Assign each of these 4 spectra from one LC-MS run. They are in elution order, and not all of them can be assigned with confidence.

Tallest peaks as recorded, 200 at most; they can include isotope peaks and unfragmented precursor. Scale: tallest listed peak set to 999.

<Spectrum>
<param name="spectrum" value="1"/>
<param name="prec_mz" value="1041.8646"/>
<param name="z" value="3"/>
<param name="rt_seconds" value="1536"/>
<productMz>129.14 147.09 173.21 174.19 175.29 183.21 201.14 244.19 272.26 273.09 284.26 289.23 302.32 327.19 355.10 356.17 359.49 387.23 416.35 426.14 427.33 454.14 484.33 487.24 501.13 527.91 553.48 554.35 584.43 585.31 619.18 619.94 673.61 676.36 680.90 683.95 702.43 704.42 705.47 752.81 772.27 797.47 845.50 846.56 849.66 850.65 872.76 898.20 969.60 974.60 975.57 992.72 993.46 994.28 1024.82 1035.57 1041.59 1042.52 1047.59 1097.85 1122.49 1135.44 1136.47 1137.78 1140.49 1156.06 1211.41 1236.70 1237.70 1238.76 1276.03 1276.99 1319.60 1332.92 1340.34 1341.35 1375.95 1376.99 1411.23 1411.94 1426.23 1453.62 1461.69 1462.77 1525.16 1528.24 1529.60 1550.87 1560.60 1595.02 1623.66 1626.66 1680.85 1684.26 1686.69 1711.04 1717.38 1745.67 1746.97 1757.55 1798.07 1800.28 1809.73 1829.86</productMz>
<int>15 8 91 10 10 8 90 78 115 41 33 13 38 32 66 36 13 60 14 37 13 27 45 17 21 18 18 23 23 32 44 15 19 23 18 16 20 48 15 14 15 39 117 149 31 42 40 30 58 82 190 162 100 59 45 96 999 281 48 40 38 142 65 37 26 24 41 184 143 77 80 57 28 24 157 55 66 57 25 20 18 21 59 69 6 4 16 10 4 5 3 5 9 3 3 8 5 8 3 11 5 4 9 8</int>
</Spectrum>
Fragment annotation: 173.21 a2+ | 175.29 y1+ | 183.21 b2-H2O+ | 201.14 b2+ | 244.19 y4++ | 272.26 y2+ | 284.26 b3-H2O+ | 302.32 b3+ | 426.14 b5-H2O+ | 427.33 b5-H2O+ 13C | 454.14 y9++ | 487.24 y4+ | 501.13 b6+ | 554.35 b7-H2O+ | 584.43 y5+ | 797.47 y15++ | 845.50 y23-H2O+++ or y23-NH3+++ | 849.66 y8+ | 969.60 y18++ | 993.46 y10+ | 994.28 y10+ 13C | 1035.57 p-H2O+++ | 1097.85 y20++ | 1122.49 y11+ | 1137.78 b22++ | 1211.41 y22++ | 1276.03 y23++ | 1319.60 y13-NH3+ | 1340.34 y25++ | 1375.95 y26++ | 1411.23 y27++ | 1426.23 b28++ | 1461.69 y28++ | 1529.60 b15+ | 1809.73 y17+
Peptide call: TVTAAGAEN[+0.9840]IQQKTDEKVDESGPPAPSKPR picked at isotope +1 [0.50]; TVTAAGAENIQQ[+0.9840]KTDEKVDESGPPAPSKPR picked at isotope +1 [0.20]; TVTAAGAENIQ[+0.9840]QKTDEKVDESGPPAPSKPR picked at isotope +1 [0.20]

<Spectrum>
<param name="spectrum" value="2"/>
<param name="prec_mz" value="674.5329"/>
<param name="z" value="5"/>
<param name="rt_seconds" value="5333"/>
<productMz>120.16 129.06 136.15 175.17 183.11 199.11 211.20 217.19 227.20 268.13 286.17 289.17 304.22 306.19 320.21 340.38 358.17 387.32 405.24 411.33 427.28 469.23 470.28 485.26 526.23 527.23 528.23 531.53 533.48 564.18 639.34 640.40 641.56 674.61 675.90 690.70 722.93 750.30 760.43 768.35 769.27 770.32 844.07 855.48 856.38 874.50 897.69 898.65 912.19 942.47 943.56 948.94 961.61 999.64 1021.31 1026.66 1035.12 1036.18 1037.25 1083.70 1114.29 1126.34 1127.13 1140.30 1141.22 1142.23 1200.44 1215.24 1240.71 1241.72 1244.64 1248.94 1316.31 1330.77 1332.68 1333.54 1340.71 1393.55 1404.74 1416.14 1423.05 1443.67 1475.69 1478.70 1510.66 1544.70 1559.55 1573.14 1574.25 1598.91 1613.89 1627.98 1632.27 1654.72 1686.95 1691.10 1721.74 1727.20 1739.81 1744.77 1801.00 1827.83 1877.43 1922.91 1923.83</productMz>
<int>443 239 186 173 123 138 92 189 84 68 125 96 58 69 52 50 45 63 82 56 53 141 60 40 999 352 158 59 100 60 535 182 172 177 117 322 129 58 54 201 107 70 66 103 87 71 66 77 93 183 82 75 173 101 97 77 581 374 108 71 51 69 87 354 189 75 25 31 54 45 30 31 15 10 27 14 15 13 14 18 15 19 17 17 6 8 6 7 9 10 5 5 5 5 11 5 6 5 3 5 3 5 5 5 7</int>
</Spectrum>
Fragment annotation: 120.16 imm. F | 136.15 imm. Y | 175.17 y1+ | 289.17 y2-NH3+ | 306.19 y2+ | 320.21 y5++ | 387.32 b3-H2O+ | 405.24 b3+ | 469.23 y3+ | 470.28 y3+ 13C | 526.23 y4+ | 527.23 y4+ 13C | 533.48 b4+ | 639.34 y5+ | 640.40 y5+ 13C | 690.70 b16+++ | 750.30 y6-H2O+ | 760.43 b18+++ | 768.35 y6+ | 769.27 y6+ 13C | 855.48 y7+ | 912.19 b14++ | 942.47 y8+ | 943.56 y8+ 13C | 961.61 b15++ | 1035.12 b16++ | 1083.70 b17++ | 1140.30 b18++ | 1443.67 b11+
Peptide call: KIYKDQMEYMLQNHVFPLFSSELGYMR picked at isotope +1 [0.98]
Theoretical neutral mass: 3366.6239 Da
Cleavages seen: 16 of 26

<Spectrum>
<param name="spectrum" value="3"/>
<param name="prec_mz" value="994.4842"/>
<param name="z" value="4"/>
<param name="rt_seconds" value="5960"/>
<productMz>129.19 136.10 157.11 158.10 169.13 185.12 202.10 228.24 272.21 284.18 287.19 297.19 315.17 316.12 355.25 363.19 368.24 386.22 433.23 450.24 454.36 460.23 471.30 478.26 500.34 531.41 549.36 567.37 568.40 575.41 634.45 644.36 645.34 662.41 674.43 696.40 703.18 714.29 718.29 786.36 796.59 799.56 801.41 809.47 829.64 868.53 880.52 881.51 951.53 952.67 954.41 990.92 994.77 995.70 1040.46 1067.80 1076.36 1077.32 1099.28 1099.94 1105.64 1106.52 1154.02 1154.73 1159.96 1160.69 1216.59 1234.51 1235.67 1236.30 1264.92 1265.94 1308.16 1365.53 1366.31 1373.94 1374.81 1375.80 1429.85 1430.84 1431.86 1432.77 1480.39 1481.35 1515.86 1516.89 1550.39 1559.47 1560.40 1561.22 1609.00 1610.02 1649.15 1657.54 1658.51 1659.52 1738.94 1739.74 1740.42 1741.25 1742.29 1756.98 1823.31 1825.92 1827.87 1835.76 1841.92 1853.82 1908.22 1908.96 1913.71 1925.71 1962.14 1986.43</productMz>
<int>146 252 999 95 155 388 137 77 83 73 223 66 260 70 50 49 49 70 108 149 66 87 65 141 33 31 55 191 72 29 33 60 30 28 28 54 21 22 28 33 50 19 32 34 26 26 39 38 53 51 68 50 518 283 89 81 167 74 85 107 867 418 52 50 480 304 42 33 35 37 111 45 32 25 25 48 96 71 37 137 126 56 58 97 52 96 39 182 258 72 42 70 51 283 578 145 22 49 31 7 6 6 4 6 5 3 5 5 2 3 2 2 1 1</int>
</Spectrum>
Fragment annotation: 136.10 imm. Y | 157.11 a2+ or y1-H2O+ | 185.12 b2+ | 272.21 b3+ | 368.24 b5-H2O+ | 386.22 b5+ | 471.30 a6+ | 644.36 b7-H2O+ | 645.34 b7-H2O+ 13C | 662.41 b7+ | 801.41 y16++ | 1105.64 y32+++ | 1159.96 y33+++ | 1236.30 b24++ | 1264.92 b25++ or y24++ | 1430.84 y27++ | 1480.39 y28++ | 1559.47 y30++ | 1609.00 y31++ | 1657.54 y32++ | 1658.51 b33++ or b17+ | 1738.94 y33++
Peptide call: ALSGGLYPVSAVLCDD[-18.0106]DIM[+15.9949]LTIKPGEHGSTYGGNPLGCR [0.20]; ALSGGLYPVSAVLCD[-18.0106]DDIM[+15.9949]LTIKPGEHGSTYGGNPLGCR [0.05]

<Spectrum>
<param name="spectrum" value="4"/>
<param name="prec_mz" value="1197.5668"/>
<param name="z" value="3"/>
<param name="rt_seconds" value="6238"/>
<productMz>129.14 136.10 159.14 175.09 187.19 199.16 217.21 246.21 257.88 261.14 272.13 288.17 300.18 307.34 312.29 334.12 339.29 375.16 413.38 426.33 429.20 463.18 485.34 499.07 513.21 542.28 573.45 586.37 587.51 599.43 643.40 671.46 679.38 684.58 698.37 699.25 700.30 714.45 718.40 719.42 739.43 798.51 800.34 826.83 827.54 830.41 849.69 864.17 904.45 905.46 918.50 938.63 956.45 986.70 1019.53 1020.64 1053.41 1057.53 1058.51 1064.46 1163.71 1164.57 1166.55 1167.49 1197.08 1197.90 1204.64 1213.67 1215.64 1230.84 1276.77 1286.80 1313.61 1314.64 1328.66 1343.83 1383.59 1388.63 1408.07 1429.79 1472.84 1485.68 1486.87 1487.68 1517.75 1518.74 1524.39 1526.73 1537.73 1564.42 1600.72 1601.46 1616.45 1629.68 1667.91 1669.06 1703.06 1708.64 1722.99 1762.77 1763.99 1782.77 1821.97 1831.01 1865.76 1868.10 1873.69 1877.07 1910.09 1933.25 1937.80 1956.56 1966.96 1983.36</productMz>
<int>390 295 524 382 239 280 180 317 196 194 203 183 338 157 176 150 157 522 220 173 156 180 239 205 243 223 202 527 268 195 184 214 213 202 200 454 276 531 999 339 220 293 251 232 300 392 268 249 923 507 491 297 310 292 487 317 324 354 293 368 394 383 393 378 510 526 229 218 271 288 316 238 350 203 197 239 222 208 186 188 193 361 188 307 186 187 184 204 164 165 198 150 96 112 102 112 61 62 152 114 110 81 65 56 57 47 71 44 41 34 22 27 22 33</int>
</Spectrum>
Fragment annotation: 136.10 imm. Y | 159.14 imm. W | 175.09 y1+ | 246.21 y2+ | 334.12 b2+ | 375.16 y3+ | 463.18 b3+ | 699.25 b5+ | 718.40 y6+ | 719.42 y6+ 13C | 864.17 b14++ | 904.45 y7+ | 905.46 y7+ 13C | 956.45 b7+ | 1019.53 y8+ | 1020.64 y8+ 13C | 1053.41 b17++ | 1057.53 b8+ | 1058.51 b8+ 13C | 1166.55 y9+ | 1286.80 b21++ | 1313.61 y10+ | 1314.64 y10+ 13C | 1383.59 b11+ | 1485.68 y12+ | 1486.87 y12+ 13C | 1600.72 y13+ | 1629.68 y27++ | 1703.06 y28++ | 1708.64 b28++
Peptide call: WFEHVQETKPTIMVTYN[+0.9840]GDFFDWPFVEAR [0.75]; WFEHVQETKPTIMVTYNGDFFDWPFVEAR picked at isotope +1 [0.20]

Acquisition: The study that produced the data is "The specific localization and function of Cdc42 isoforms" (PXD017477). Species of origin: Homo sapiens. Recorded for this sample: strain: HEK; material: cell lysate; extract: GFP-Trap immunoprecipitation, on-bead trypsin/LysC digest; time: 2 days after transfection. Enzyme used for proteolysis: trypsin. The peptide ions were fragmented by HCD; the mass spectrometer was Orbitrap Fusion. The fragment scans are low resolution (about ±0.5 m/z).